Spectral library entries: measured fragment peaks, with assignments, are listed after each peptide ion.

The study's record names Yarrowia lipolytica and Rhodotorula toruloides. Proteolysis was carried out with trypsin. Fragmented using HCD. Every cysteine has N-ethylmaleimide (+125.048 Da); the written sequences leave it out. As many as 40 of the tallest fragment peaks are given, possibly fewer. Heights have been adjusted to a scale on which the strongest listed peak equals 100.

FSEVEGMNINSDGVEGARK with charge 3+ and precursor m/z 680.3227
```
120.080 = 86 (immonium F)
175.118 = 33
178.325 = 23
201.122 = 13
207.111 = 35 (a2)
217.096 = 23 (b2-H2O)
235.106 = 26 (b2)
346.138 = 43 (b3-H2O)
364.149 = 32 (b3)
431.270 = 19 (y4)
546.706 = 19
560.313 = 15 (y5)
587.284 = 13
626.808 = 26
630.318 = 18 (y12 2+)
658.316 = 13
674.318 = 21 (parent-H2O 3+)
674.649 = 100 (parent-NH3 3+)
716.402 = 46 (y7)
724.350 = 69 (y14 2+)
726.849 = 15
779.866 = 33 (y15-H2O 2+)
780.355 = 20 (y15-NH3 2+)
787.359 = 24
788.870 = 97 (y15 2+)
815.874 = 27
831.426 = 29 (y8)
838.404 = 60 (y16 2+)
859.393 = 17
902.924 = 48 (y17 2+)
912.445 = 14
915.396 = 13
918.462 = 29 (y9)
932.922 = 16
941.932 = 24
946.441 = 51 (y18 2+)
990.457 = 20
1032.503 = 58 (y10)
1092.400 = 13
1145.593 = 19 (y11)
```
Conf.: 99%

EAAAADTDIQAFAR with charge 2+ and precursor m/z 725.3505
```
136.074 = 6
143.081 = 10 (internal AA)
143.117 = 10
155.080 = 7
173.091 = 16 (a2)
175.118 = 10 (y1)
183.075 = 10 (b2-H2O)
201.086 = 23 (b2)
214.117 = 8 (internal AAA)
226.118 = 14
244.164 = 7
246.155 = 11 (y2)
254.112 = 23 (b3-H2O)
272.123 = 29 (b3)
294.181 = 6
297.155 = 15
298.139 = 6
311.170 = 22
325.149 = 24 (b4-H2O)
339.165 = 6
343.160 = 14 (b4)
393.223 = 9 (y3)
396.187 = 9 (b5-H2O)
464.260 = 17 (y4)
592.320 = 22 (y5)
612.268 = 6
705.402 = 29 (y6)
707.360 = 20
708.342 = 6
820.429 = 31 (y7)
921.477 = 51 (y8)
1018.495 = 10 (y9-H2O)
1036.504 = 100 (y9)
1075.485 = 6
1089.536 = 7 (y10-H2O)
1092.500 = 7
1093.493 = 15
1107.542 = 94 (y10)
1178.578 = 46 (y11)
1249.619 = 18 (y12)
```
Conf.: 99%

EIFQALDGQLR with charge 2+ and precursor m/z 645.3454
```
120.080 = 46 (immonium F)
148.225 = 14
165.102 = 13
175.118 = 11 (y1)
197.128 = 8
199.180 = 12
214.118 = 8
215.138 = 54 (a2)
243.133 = 27 (b2)
276.134 = 43 (internal FQ)
342.177 = 14
347.171 = 14 (internal FQA)
348.137 = 31
372.191 = 11 (b3-H2O)
376.132 = 20
441.742 = 11 (y8-H2O 2+)
473.283 = 33 (y4)
500.250 = 12 (b4-H2O)
515.770 = 9 (y9-NH3 2+)
524.283 = 11 (y9 2+)
529.800 = 8
571.286 = 18 (b5-H2O)
588.310 = 89 (y5)
669.405 = 34
701.394 = 76 (y6)
772.431 = 100 (y7)
783.447 = 19
834.454 = 18
835.458 = 34
876.450 = 8
883.466 = 17 (y8-NH3)
900.488 = 33 (y8)
914.490 = 23
947.545 = 8
948.545 = 15
1029.562 = 10
1047.558 = 43 (y9)
1062.530 = 8
1063.535 = 20
1076.594 = 9
```
Conf.: 99%